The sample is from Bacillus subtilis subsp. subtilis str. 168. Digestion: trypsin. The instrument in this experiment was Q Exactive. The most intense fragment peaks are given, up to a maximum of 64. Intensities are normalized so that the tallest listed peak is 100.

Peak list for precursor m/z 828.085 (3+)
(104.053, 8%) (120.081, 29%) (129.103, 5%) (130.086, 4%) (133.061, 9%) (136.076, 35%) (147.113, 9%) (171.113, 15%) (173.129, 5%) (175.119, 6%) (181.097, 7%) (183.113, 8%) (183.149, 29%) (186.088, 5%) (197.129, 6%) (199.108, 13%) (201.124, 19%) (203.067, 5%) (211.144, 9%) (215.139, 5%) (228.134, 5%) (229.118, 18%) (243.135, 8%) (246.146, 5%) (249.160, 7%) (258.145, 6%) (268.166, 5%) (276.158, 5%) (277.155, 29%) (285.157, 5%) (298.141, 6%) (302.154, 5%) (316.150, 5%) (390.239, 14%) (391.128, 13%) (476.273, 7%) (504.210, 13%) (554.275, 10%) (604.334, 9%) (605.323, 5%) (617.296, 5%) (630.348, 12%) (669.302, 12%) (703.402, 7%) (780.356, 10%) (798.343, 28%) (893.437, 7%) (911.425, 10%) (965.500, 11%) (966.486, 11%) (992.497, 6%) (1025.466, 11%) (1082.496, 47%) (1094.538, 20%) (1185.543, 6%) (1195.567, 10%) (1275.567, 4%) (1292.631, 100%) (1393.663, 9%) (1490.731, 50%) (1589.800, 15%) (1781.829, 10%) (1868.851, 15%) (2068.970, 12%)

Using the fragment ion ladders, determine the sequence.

For precursor m/z 828.085 and charge 3+: neutral mass 2481.233 Da.

Start at 19.018 (water plus a proton) and follow the y series from the C-terminus:
y1 175.119: +156.101 = R
y ion 554.275: +379.156 = a gap, left open
y ion 669.302: +115.027 = D
y ion 798.343: +129.041 = E
y ion 911.425: +113.082 = L/I
y ion 1025.466: +114.041 = N
y ion 1082.496: +57.030 = G
y ion 1195.567: +113.071 = L/I
y ion 1292.631: +97.064 = P
y ion 1393.663: +101.032 = T
y ion 1490.731: +97.068 = P
y ion 1589.800: +99.069 = V
Delta (MH+ - last y): 892.44 = a gap, left open

b series from the N-terminal end, starting value H+ (1.007):
b2 203.067: +202.060 = maybe A + M, or C + V, or D + S; order not shown
b4 391.128: +188.061 = maybe G + M, or S + T; order not shown
b5 504.210: +113.082 = L/I
b6 617.296: +113.086 = L/I
b7 780.356: +163.060 = Y
b8 893.437: +113.081 = L/I
b9 992.497: +99.060 = V

Together the steps give [202.060][188.061]LLYLVPTPLGNLED[379.156]R, with each open stretch written as its mass. L = Leu or Ile.

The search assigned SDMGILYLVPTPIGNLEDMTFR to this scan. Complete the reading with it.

The gap of 202.060 is SD, calculated 202.059.
The gap of 188.061 is MG, calculated 188.062.
The gap of 379.156 is MTF, calculated 379.157.
The peptide's calculated mass is 2481.228 Da.

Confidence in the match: 99%
Ions assigned: 175.119: y1, 554.275: y4, 669.302: y5, 798.343: y6, 911.425: y7, 1025.466: y8, 1082.496: y9, 1195.567: y10, 1292.631: y11, 1393.663: y12, 1490.731: y13, 1589.800: y14, 203.067: b2, 391.128: b4, 504.210: b5, 617.296: b6, 780.356: b7, 893.437: b8, 992.497: b9, 171.113: GI internal, 181.097: PT-H2O internal, 183.149: PI-CO internal, 197.129: VP internal, 199.108: PT internal, 211.144: PI internal, 215.139: LE-CO internal, 228.134: NL internal, 243.135: LE internal, 249.160: LY-CO internal, 268.166: PIG internal, 277.155: LY internal, 285.157: IGN internal, 302.154: MGI internal, 390.239: ILY internal, 104.053: immonium M, 120.081: immonium F, 136.076: immonium Y